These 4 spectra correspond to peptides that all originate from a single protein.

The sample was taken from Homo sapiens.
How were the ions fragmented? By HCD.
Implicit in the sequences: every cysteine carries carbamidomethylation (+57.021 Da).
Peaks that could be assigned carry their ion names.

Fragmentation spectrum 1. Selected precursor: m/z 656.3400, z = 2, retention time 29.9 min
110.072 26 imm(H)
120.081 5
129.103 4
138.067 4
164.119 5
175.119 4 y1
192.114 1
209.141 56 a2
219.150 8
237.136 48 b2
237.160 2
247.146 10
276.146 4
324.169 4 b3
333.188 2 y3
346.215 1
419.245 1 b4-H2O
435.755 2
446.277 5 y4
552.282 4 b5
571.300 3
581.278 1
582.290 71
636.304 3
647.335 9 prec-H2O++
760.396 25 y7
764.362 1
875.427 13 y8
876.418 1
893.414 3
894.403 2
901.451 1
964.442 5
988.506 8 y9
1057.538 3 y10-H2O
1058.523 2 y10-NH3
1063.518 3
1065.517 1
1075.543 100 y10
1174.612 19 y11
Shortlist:
1. HVSLDGQELGTR [0.99]

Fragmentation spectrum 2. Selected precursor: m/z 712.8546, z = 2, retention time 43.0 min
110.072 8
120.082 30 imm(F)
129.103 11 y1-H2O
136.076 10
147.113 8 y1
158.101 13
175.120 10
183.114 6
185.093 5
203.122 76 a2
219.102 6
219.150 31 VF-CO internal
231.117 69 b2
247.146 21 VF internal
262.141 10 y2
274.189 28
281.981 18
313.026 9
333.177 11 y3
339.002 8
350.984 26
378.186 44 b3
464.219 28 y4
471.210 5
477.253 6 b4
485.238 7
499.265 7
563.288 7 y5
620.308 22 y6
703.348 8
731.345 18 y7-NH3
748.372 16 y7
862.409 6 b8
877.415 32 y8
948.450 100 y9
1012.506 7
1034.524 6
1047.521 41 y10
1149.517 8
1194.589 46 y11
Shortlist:
1. MVFVAEQGVMADK [0.99]

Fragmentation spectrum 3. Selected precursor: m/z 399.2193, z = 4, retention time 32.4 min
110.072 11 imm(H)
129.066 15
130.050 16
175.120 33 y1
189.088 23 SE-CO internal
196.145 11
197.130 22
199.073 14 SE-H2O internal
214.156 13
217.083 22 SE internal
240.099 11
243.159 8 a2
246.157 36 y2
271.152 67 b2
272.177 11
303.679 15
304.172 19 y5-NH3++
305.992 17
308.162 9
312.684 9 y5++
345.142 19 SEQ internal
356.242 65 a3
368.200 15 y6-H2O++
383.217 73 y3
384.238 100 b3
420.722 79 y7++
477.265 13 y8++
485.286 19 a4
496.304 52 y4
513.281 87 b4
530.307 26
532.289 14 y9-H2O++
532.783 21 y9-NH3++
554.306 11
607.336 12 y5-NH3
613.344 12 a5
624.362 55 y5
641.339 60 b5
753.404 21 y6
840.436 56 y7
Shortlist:
1. RNLEQISEQIHAR [0.99]

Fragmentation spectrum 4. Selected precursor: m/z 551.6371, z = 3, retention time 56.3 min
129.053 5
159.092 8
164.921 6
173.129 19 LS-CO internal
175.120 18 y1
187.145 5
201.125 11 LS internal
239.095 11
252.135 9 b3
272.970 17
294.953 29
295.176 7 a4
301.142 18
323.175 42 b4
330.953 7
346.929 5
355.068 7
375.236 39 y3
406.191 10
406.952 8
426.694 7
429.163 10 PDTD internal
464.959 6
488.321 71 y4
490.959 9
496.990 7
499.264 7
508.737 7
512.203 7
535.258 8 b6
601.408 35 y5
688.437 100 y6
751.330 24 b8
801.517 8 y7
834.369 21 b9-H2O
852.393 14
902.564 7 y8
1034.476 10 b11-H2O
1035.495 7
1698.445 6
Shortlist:
1. PGPAPDTDTLSLLSLR [0.99]

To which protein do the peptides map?
SH3 domain-binding protein 5-like (SH3BP5L, Q7L8J4).

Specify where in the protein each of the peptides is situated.
MVFVAEQGVMADK (150-162), RNLEQISEQIHAR (262-274), PGPAPDTDTLSLLSLR (324-339), HVSLDGQELGTR (360-371).

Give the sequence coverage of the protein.
Sequence coverage is 14% (54 of 393 residues).